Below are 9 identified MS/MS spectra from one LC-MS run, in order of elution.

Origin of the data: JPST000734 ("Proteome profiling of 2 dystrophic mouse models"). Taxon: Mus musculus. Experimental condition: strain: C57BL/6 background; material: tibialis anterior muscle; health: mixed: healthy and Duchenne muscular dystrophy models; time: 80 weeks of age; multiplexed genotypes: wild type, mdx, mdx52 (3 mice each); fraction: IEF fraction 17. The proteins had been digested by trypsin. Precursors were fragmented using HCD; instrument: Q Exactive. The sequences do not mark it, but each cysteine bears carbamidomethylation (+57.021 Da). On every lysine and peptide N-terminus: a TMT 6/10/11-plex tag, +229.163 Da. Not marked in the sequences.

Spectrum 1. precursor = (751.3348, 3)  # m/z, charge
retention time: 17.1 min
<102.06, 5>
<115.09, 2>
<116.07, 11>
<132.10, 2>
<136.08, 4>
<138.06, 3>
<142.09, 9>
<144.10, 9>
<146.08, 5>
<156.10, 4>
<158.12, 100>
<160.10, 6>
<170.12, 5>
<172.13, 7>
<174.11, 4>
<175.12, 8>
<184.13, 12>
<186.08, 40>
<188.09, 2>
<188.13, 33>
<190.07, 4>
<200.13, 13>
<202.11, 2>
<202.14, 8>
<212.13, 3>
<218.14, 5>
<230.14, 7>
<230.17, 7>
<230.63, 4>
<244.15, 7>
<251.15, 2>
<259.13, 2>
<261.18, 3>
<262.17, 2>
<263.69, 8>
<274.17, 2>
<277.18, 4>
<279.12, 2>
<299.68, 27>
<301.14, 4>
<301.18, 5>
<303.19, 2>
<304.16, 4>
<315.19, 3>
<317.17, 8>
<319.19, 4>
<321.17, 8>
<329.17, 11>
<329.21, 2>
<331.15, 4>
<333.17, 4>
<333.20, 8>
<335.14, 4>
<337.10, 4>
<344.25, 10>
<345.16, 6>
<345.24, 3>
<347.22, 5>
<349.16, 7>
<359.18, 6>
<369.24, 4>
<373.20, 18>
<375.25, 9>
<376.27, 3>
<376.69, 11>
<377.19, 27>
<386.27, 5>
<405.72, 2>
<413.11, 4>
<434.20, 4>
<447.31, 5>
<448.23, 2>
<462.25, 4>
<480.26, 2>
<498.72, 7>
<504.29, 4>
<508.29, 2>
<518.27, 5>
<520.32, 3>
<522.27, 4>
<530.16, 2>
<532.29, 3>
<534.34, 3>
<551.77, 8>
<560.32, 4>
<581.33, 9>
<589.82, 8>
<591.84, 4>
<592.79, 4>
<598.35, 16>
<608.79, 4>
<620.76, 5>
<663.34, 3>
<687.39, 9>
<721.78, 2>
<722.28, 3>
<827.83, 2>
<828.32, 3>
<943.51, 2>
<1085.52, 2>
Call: RPDPDSDEDEDYERER
Confidence in the match: 99%
Calculated monoisotopic mass: 2250.9828 Da; Precursor error: -0.1 ppm; Bond coverage: 10 of 15; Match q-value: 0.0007; Order not fixed by the main ion series: P2-D3, P4-D5, S6-D7, E8-D9, Y12-E13
Peak labels: 175.12 (y1); 304.16 (y2); 230.63 (y3^2+); 376.69 (y5^2+); 434.20 (y6^2+); 498.72 (y7^2+); 620.76 (y9^2+); 721.78 (y11^2+); 827.83 (y13^2+); 386.27 (b1); 598.35 (b3); 299.68 (b3^2+); 405.72 (b5^2+); 581.33 (b3-17); 102.06 (immonium E); 136.08 (immonium Y); 230.17 (cleaved tag)

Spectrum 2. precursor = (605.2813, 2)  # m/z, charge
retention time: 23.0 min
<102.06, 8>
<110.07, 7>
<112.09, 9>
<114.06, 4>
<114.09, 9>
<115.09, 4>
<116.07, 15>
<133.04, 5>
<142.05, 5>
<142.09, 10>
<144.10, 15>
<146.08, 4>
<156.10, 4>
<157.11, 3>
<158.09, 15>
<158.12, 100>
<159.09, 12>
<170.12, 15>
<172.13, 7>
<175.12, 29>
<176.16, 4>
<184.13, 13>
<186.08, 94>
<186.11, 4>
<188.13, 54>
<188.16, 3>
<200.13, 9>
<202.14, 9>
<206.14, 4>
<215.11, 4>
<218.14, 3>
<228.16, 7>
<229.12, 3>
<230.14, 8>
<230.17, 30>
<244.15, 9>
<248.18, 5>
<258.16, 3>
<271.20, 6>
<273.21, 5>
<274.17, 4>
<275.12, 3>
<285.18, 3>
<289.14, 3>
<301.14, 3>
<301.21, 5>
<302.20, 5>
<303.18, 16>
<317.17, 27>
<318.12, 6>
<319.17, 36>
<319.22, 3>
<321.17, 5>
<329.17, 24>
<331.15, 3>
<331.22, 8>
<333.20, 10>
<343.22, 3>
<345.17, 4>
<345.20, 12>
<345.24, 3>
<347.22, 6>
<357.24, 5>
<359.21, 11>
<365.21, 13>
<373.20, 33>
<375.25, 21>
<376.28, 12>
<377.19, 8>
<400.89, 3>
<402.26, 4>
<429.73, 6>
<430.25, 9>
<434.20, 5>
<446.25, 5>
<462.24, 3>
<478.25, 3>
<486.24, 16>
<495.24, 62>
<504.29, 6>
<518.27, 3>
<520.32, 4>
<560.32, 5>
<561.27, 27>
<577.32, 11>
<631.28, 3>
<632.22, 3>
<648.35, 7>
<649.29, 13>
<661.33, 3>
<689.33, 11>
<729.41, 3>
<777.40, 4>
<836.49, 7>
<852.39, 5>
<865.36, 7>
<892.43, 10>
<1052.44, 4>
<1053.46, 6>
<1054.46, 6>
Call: DTDQWCR
Confidence in the match: 90%
Calculated monoisotopic mass: 1208.5447 Da; Precursor error: +2.8 ppm; Bond coverage: 5 of 6; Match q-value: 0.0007; Order not fixed by the main ion series: W5-C6
Peak labels: 175.12 (y1); 649.29 (y4); 865.36 (y6); 345.20 (b1); 446.25 (b2); 561.27 (b3); 689.33 (b4); 157.11 (y1-18); 158.09 (y1-17); 318.12 (y2-17); 631.28 (y4-18); 661.33 (a4); 112.09 (immonium R-17); 133.04 (immonium C(cam)); 159.09 (immonium W); 230.17 (cleaved tag)
Likely interfering peptide: EAFAEDSGR/2 at m/z 605.80, with 319.17 (y3); 430.25 (b2); 434.20 (y4); 577.32 (b3); 648.35 (b4); 777.40 (b5); 852.39 (y8); 892.43 (b6)

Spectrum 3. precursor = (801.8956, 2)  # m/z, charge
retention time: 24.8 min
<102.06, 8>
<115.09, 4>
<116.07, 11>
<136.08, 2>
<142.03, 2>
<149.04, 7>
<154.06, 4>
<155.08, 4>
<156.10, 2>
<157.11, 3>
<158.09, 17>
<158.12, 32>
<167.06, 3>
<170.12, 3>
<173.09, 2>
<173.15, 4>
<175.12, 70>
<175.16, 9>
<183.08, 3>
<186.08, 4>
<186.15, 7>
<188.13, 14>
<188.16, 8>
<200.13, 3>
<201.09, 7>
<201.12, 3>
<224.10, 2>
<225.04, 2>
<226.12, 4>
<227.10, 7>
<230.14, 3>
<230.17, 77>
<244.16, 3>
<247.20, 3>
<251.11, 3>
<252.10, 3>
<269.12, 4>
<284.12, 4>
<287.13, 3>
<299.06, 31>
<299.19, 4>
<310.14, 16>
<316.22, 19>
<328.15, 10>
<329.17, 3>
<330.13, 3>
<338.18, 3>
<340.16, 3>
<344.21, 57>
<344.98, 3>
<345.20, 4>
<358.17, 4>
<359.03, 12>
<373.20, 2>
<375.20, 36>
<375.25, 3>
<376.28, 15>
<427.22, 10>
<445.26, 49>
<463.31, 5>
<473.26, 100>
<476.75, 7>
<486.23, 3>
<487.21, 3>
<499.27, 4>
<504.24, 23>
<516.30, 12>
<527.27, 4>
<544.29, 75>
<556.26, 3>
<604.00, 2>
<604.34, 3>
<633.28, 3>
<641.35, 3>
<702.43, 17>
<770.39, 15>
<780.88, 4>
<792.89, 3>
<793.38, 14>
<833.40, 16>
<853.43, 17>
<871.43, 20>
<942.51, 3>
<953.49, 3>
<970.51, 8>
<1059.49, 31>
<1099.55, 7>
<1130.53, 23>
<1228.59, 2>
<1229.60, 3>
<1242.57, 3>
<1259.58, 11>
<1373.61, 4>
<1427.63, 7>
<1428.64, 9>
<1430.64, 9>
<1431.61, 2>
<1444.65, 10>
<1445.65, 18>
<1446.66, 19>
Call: NEAPETVEEAER
Confidence in the match: 99%
Calculated monoisotopic mass: 1601.7736 Da; Precursor error: +1.9 ppm; Bond coverage: 10 of 11; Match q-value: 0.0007; Order not fixed by the main ion series: A10-E11
Peak labels: 175.12 (y1); 375.20 (y3); 504.24 (y4); 633.28 (y5); 833.40 (y7); 1059.49 (y9); 1130.53 (y10); 1259.58 (y11); 344.21 (b1); 473.26 (b2); 544.29 (b3); 641.35 (b4); 770.39 (b5); 871.43 (b6); 970.51 (b7); 1099.55 (b8); 1228.59 (b9); 157.11 (y1-18); 158.09 (y1-17); 287.13 (y2-17); 358.17 (y3-17); 486.23 (y4-18); 487.21 (y4-17); 527.27 (b3-17); 853.43 (b6-18); 953.49 (b7-17); 316.22 (a1); 445.26 (a2); 516.30 (a3); 942.51 (a7); 792.89 (parent-18^2+); 793.38 (parent-17^2+); 173.09 (internal EA-28); 183.08 (internal EA-18); 201.09 (internal EA); 201.12 (internal TV); 227.10 (internal PE); 310.14 (internal PET-18); 328.15 (internal PET); 330.13 (internal EEA); 427.22 (internal PETV); 556.26 (internal PETVE); 102.06 (immonium E); 230.17 (cleaved tag); 1229.60 (b9 iso1)

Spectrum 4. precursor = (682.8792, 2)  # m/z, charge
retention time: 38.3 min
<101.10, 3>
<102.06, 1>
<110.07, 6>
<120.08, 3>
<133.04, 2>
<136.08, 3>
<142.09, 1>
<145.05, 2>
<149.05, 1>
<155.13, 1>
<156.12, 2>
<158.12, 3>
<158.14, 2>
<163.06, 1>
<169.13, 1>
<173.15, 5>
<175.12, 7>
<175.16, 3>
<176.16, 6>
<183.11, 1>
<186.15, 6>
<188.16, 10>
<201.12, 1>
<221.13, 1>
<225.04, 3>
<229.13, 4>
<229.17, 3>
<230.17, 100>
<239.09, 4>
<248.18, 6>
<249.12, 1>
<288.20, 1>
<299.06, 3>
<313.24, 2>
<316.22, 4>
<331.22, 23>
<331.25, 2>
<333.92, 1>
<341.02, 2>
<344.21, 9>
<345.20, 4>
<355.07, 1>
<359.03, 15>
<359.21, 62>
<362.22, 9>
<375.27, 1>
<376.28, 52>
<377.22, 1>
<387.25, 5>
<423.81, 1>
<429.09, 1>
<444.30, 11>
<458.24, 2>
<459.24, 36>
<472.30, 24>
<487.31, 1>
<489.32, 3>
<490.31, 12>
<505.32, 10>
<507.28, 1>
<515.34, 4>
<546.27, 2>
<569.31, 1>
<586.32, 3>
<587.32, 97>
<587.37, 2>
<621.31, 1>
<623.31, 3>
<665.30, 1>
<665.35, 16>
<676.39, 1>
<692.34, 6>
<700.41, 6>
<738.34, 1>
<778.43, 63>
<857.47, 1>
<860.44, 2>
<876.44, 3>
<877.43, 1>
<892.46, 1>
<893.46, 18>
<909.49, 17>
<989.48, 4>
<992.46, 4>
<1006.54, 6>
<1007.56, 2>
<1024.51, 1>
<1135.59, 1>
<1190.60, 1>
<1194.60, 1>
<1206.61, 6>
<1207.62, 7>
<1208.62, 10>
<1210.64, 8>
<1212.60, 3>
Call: ELDLCEK
Confidence in the match: 99%
Calculated monoisotopic mass: 1363.7423 Da; Precursor error: +1.1 ppm; Bond coverage: 6 of 6; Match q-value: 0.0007; Order not fixed by the main ion series: none
Peak labels: 376.28 (y1); 505.32 (y2); 665.35 (y3); 778.43 (y4); 893.46 (y5); 1006.54 (y6); 359.21 (b1); 472.30 (b2); 587.32 (b3); 700.41 (b4); 860.44 (b5); 989.48 (b6); 487.31 (y2-18); 876.44 (y5-17); 569.31 (b3-18); 331.22 (a1); 444.30 (a2); 102.06 (immonium E); 133.04 (immonium C(cam)); 230.17 (cleaved tag)

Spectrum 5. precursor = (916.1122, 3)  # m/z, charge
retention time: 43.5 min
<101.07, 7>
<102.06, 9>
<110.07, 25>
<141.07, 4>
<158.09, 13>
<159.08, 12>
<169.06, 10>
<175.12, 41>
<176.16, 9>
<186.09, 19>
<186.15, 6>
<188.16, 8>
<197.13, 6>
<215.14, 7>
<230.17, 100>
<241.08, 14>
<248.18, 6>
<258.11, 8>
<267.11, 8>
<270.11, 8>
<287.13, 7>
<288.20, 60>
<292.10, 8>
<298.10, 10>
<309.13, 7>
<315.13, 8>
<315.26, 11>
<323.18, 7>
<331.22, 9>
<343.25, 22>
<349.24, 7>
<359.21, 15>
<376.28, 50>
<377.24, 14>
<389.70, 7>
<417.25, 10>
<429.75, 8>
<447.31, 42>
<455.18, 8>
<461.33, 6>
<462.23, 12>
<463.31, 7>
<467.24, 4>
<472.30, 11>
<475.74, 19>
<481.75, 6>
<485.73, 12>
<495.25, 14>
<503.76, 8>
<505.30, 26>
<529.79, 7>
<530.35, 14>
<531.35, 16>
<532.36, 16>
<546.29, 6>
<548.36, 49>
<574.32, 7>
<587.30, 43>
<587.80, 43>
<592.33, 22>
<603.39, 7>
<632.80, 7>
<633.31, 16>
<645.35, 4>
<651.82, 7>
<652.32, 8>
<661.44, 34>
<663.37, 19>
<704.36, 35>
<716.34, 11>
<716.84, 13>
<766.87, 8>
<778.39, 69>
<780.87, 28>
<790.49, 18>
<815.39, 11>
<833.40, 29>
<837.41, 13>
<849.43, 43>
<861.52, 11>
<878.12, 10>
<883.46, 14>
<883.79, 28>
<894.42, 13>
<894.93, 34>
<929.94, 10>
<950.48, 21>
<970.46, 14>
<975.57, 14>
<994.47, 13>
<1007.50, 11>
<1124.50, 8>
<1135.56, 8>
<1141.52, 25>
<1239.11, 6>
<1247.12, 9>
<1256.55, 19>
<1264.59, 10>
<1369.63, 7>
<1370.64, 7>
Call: FQSADATGQELLDGNHEASEEIR
Confidence in the match: 99%
Calculated monoisotopic mass: 2745.3045 Da; Precursor error: +3.7 ppm; Bond coverage: 21 of 22; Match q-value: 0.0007; Order not fixed by the main ion series: G14-N15
Peak labels: 175.12 (y1); 288.20 (y2); 417.25 (y3); 546.29 (y4); 633.31 (y5); 704.36 (y6); 833.40 (y7); 970.46 (y8); 485.73 (y8^2+); 1141.52 (y10); 1256.55 (y11); 1369.63 (y12); 377.24 (b1); 505.30 (b2); 592.33 (b3); 663.37 (b4); 778.39 (b5); 849.43 (b6); 950.48 (b7); 1007.50 (b8); 1135.56 (b9); 1264.59 (b10); 158.09 (y1-17); 815.39 (y7-18); 1124.50 (y10-17); 574.32 (b3-18); 645.35 (b4-18); 349.24 (a1); 258.11 (internal ADA); 287.13 (internal QSA); 309.13 (internal GNH); 315.13 (internal GQE); 101.07 (immonium Q); 102.06 (immonium E); 110.07 (immonium H); 230.17 (cleaved tag); 1370.64 (y12 iso1)

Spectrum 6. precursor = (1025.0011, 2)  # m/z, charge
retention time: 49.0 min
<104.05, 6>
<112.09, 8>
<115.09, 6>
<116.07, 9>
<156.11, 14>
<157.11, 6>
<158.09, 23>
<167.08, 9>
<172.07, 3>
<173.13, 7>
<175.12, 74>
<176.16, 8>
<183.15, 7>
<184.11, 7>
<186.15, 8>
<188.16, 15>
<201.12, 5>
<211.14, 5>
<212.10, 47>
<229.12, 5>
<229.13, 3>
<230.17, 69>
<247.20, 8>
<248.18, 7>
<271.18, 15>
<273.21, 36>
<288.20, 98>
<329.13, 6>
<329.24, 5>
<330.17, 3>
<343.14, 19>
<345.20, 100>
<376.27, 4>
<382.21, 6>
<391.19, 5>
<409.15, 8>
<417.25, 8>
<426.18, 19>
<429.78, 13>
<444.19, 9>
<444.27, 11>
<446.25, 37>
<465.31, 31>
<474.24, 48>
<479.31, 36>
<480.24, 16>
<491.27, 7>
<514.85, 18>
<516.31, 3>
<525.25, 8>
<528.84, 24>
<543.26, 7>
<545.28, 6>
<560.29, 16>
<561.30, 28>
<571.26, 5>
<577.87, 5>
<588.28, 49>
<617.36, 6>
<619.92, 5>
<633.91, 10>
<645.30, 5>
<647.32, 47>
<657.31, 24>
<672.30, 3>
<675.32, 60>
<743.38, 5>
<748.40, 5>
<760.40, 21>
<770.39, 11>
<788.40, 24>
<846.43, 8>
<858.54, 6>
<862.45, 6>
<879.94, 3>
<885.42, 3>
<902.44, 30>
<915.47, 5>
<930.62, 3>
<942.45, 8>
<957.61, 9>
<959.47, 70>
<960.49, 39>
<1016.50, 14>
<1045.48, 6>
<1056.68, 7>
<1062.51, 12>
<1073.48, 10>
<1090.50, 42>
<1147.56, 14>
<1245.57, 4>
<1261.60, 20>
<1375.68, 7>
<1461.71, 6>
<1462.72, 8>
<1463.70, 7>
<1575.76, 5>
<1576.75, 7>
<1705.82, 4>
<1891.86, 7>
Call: DENSINGMPNMTVELR
Confidence in the match: 99%
Calculated monoisotopic mass: 2047.9870 Da; Precursor error: +0.3 ppm; Bond coverage: 15 of 15; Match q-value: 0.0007; Order not fixed by the main ion series: none
Peak labels: 175.12 (y1); 288.20 (y2); 417.25 (y3); 516.31 (y4); 617.36 (y5); 748.40 (y6); 862.45 (y7); 1147.56 (y10); 1261.60 (y11); 1461.71 (y13); 1575.76 (y14); 345.20 (b1); 474.24 (b2); 588.28 (b3); 675.32 (b4); 788.40 (b5); 902.44 (b6); 959.47 (b7); 1090.50 (b8); 157.11 (y1-18); 158.09 (y1-17); 271.18 (y2-17); 571.26 (b3-17); 657.31 (b4-18); 770.39 (b5-18); 885.42 (b6-17); 1073.48 (b8-17); 446.25 (a2); 560.29 (a3); 647.32 (a4); 760.40 (a5); 1062.51 (a8); 1016.50 (parent-17^2+); 172.07 (internal NG); 173.13 (internal SI-28); 184.11 (internal PN-28); 201.12 (internal SI); 212.10 (internal PN); 229.12 (internal VE); 330.17 (internal TVE); 343.14 (internal MPN); 444.19 (internal PNMT); 543.26 (internal PNMTV); 672.30 (internal PNMTVE); 104.05 (immonium M); 112.09 (immonium R-17); 230.17 (cleaved tag); 1462.72 (y13 iso1); 1576.75 (y14 iso1)

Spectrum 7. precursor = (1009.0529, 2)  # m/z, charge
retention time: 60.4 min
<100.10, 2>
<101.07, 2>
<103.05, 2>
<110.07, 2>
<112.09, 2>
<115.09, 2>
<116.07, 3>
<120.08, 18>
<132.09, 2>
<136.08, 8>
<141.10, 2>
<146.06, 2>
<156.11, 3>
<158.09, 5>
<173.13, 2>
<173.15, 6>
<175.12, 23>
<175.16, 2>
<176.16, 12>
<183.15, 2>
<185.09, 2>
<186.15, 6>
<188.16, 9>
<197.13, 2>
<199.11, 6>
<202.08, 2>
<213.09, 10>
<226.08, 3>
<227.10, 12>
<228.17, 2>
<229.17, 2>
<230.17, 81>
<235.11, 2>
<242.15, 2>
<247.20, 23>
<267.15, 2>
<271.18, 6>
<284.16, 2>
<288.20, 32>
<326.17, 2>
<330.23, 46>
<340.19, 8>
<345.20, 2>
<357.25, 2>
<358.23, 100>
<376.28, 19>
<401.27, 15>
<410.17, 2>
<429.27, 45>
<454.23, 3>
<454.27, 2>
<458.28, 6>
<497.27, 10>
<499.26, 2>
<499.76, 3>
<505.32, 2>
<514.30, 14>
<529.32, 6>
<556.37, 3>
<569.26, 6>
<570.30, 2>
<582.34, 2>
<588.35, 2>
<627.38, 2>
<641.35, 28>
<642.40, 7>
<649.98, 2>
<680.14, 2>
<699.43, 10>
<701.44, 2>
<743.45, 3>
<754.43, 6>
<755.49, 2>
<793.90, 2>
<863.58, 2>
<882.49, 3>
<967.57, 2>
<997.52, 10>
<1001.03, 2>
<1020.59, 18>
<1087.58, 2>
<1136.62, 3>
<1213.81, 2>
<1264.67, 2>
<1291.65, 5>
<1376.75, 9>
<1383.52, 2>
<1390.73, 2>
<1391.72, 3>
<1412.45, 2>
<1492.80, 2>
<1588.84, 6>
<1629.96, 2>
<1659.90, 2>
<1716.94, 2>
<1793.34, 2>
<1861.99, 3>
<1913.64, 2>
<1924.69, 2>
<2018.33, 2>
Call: QAPDLQDFFVLPELR
Confidence in the match: 99%
Calculated monoisotopic mass: 2016.0883 Da; Precursor error: +1.5 ppm; Bond coverage: 11 of 14; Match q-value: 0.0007; Order not fixed by the main ion series: P3-D4, P12-E13
Peak labels: 175.12 (y1); 288.20 (y2); 514.30 (y4); 627.38 (y5); 1020.59 (y8); 1376.75 (y11); 1588.84 (y13); 358.23 (b1); 429.27 (b2); 641.35 (b4); 754.43 (b5); 882.49 (b6); 997.52 (b7); 1291.65 (b9); 1390.73 (b10); 158.09 (y1-17); 271.18 (y2-17); 497.27 (y4-17); 330.23 (a1); 401.27 (a2); 185.09 (internal PD-28); 199.11 (internal PE-28); 213.09 (internal PD); 227.10 (internal PE); 242.15 (internal LQ); 326.17 (internal PDL); 340.19 (internal LPE); 410.17 (internal DFF); 454.23 (internal PDLQ); 569.26 (internal PDLQD); 101.07 (immonium Q); 112.09 (immonium R-17); 120.08 (immonium F); 230.17 (cleaved tag)

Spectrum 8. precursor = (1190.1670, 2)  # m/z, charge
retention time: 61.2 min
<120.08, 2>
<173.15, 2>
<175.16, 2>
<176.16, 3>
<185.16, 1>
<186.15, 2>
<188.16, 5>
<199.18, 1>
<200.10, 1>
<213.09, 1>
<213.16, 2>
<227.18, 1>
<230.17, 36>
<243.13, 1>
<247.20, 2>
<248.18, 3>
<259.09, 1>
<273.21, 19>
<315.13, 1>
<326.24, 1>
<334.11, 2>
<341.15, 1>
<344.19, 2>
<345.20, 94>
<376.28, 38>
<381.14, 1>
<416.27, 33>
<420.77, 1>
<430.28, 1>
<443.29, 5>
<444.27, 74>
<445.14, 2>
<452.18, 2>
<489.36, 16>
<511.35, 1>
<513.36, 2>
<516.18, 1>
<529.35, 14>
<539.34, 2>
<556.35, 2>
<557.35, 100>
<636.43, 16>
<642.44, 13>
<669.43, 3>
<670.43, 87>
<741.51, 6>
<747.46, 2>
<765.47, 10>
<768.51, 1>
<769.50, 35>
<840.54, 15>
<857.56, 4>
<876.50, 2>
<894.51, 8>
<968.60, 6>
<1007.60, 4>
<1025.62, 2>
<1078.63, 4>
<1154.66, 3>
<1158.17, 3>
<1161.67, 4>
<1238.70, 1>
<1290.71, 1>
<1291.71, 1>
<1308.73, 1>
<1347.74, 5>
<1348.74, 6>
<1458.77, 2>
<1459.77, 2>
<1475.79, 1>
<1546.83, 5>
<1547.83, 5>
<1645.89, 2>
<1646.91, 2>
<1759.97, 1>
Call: DVLLVAQGEM[Oxidation]ALEEFLK
Confidence in the match: 99%
Calculated monoisotopic mass: 2378.3173 Da; Precursor error: +0.9 ppm; Bond coverage: 16 of 16; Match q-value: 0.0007; Order not fixed by the main ion series: none
Peak labels: 376.28 (y1); 489.36 (y2); 636.43 (y3); 765.47 (y4); 894.51 (y5); 1007.60 (y6); 1078.63 (y7); 345.20 (b1); 444.27 (b2); 557.35 (b3); 670.43 (b4); 769.50 (b5); 840.54 (b6); 968.60 (b7); 1025.62 (b8); 1154.66 (b9); 747.46 (y4-18); 876.50 (y5-18); 1161.67 (y8-64); 1290.71 (y9-64); 1347.74 (y10-64); 1475.79 (y11-64); 1546.83 (y12-64); 1645.89 (y13-64); 539.34 (b3-18); 1308.73 (b11-64); 416.27 (a2); 529.35 (a3); 642.44 (a4); 741.51 (a5); 1158.17 (parent-64^2+); 185.16 (internal VL-28); 199.18 (internal LL-28); 200.10 (internal AQ); 213.16 (internal VL); 227.18 (internal LL); 243.13 (internal LE); 259.09 (internal EE); 315.13 (internal QGE); 326.24 (internal VLL); 334.11 (internal GEM[Oxidation]); 120.08 (immonium F); 230.17 (cleaved tag); 1291.71 (y9-64 iso1); 1348.74 (y10-64 iso1); 1547.83 (y12-64 iso1); 1646.91 (y13-64 iso1)

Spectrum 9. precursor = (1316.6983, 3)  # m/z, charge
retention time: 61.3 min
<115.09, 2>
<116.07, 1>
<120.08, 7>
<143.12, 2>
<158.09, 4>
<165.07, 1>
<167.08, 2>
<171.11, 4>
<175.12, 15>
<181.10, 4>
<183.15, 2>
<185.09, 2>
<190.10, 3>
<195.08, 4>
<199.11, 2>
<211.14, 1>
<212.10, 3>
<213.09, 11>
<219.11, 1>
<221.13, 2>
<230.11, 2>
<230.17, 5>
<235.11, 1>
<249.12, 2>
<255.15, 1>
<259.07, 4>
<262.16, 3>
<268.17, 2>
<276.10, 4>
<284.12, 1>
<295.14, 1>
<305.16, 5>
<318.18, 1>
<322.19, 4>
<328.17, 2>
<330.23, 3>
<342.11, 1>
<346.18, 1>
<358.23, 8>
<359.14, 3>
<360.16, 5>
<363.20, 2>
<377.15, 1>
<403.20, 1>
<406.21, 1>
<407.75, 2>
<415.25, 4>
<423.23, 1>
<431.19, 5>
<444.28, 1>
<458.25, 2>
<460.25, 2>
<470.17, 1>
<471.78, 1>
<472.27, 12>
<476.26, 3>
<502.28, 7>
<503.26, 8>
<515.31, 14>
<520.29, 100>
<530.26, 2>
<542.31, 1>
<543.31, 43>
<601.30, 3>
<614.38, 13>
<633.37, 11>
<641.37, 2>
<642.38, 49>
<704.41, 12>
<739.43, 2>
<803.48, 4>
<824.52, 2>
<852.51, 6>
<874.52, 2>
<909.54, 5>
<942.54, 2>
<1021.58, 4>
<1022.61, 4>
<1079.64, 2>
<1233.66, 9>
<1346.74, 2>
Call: QGGAVPIGIGIGNADISEM[Oxidation]QTISFIPDFAVAIPTFR
Confidence in the match: 99%
Calculated monoisotopic mass: 3947.0706 Da; Precursor error: +0.6 ppm; Bond coverage: 21 of 35; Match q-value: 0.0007; Order not fixed by the main ion series: I11-F24, P26-D27
Peak labels: 175.12 (y1); 322.19 (y2); 423.23 (y3); 520.29 (y4); 633.37 (y5); 704.41 (y6); 803.48 (y7); 874.52 (y8); 1021.58 (y9); 1233.66 (y11); 1346.74 (y12); 358.23 (b1); 415.25 (b2); 472.27 (b3); 543.31 (b4); 642.38 (b5); 739.43 (b6); 852.51 (b7); 909.54 (b8); 1022.61 (b9); 1079.64 (b10); 158.09 (y1-17); 305.16 (y2-17); 406.21 (y3-17); 502.28 (y4-18); 503.26 (y4-17); 330.23 (a1); 444.28 (a3); 515.31 (a4); 614.38 (a5); 824.52 (a7); 143.12 (internal AV-28); 171.11 (internal AV); 181.10 (internal PT-18); 183.15 (internal PI-28); 185.09 (internal PD-28); 199.11 (internal PT); 211.14 (internal PI); 212.10 (internal QT-18); 213.09 (internal PD); 219.11 (internal FA); 221.13 (internal TF-28); 230.11 (internal QT); 235.11 (internal SF); 249.12 (internal TF); 268.17 (internal AVP); 276.10 (internal M[Oxidation]Q); 318.18 (internal FAV); 328.17 (internal PTF-18); 346.18 (internal PTF); 359.14 (internal M[Oxidation]QT-18); 360.16 (internal PDF); 377.15 (internal M[Oxidation]QT); 431.19 (internal PDFA); 530.26 (internal PDFAV); 601.30 (internal PDFAVA); 120.08 (immonium F); 230.17 (cleaved tag)